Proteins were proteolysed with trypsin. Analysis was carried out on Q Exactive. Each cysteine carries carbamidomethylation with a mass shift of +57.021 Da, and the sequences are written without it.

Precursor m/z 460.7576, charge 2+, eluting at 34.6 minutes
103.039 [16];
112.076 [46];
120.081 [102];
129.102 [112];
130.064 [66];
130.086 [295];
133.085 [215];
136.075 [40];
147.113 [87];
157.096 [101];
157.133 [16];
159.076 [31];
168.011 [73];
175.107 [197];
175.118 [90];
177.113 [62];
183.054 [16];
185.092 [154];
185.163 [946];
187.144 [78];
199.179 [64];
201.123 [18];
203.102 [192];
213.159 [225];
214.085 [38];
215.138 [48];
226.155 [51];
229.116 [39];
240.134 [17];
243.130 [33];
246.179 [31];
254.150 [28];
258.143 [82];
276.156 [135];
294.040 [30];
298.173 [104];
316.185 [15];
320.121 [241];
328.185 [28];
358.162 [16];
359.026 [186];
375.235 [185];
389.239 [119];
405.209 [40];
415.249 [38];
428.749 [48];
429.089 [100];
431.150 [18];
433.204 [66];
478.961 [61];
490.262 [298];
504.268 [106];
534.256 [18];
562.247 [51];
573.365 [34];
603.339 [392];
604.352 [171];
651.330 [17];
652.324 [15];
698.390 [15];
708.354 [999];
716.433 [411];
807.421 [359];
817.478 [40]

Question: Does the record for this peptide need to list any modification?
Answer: No reportable modification.

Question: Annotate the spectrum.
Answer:
- imm F, 120.081
- y1-H2O, 129.102
- y1-NH3, 130.086
- y1, 147.113
- int VG, 157.096
- a2, 185.163
- int DL-CO, 201.123
- b2, 213.159
- int DL, 229.116
- y2-H2O, 258.143
- y2, 276.156
- int GFD, 320.121
- int DLE, 358.162
- y3, 389.239
- int GFDL, 433.204
- y4, 504.268
- y5, 651.330
- y6, 708.354
- y7, 807.421

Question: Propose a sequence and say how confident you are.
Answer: IVGFDLEK
Posterior probability: 0.99
Lower-ranked matches: none found
Likely also present: TTLLDSIR, charge 2, m/z 459.77; its peaks: y1 175.118, b2 203.102, b3 316.185, y3 375.235, y4 490.262, y6 716.433, y7 817.478